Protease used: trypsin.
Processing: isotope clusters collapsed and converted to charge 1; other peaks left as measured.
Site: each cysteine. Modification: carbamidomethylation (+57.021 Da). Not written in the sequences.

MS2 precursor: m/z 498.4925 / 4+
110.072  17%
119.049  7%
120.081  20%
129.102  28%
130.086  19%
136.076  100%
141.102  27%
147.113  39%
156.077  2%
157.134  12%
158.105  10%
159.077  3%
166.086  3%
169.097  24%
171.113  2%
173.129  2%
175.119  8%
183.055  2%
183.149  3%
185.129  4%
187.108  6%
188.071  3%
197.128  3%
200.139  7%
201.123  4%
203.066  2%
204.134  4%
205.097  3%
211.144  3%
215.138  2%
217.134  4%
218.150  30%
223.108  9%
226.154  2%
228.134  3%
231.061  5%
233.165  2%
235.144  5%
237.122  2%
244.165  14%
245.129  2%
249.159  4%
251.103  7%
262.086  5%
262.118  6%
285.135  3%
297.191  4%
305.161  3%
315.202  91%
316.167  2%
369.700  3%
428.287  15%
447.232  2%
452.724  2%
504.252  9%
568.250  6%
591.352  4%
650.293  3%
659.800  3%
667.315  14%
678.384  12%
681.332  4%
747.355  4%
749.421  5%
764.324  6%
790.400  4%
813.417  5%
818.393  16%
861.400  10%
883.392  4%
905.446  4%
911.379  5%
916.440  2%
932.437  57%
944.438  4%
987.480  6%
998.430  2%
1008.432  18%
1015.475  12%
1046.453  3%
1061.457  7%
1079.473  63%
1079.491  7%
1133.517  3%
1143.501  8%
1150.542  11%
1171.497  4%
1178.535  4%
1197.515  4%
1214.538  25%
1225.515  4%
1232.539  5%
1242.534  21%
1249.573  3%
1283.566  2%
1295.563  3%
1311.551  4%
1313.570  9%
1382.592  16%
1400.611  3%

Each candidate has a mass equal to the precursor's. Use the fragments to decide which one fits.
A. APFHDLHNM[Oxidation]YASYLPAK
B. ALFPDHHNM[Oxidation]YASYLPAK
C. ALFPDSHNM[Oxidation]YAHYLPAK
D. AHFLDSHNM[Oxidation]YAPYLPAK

A, peptide APFHDLHNM[Oxidation]YASYLPAK. Matched b and y ions per candidate: 18 for A, 16 for B, 8 for C and 9 for D.

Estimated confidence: 99%
Ion assignments: 110.072 imm(H), 120.081 imm(F), 129.102 y1-H2O, 130.086 y1-NH3, 136.076 imm(Y), 141.102 a2, 147.113 y1, 158.105 y3++, 159.077 internal AS, 169.097 b2, 183.149 internal LP-CO, 200.139 y2-H2O, 201.123 y2-NH3, 211.144 internal LP, 217.134 internal PF-CO, 218.150 y2, 223.108 internal SY-CO, 245.129 internal PF, 251.103 internal SY, 262.086 internal NM[Oxidation], 285.135 internal FH, 297.191 y3-H2O, 315.202 y3, 316.167 b3, 428.287 y4, 568.250 b5, 591.352 y5, 678.384 y6, 681.332 b6, 747.355 internal PFHDLH, 749.421 y7, 790.400 a7, 818.393 b7, 932.437 b8, 1015.475 b9-CH4SO, 1061.457 b9-H2O, 1079.473 b9, 1178.535 b10-CH4SO, 1214.538 a10, 1225.515 b10-NH3, 1242.534 b10, 1249.573 b11-CH4SO, 1295.563 b11-H2O, 1313.570 b11, 1382.592 b12-H2O, 1400.611 b12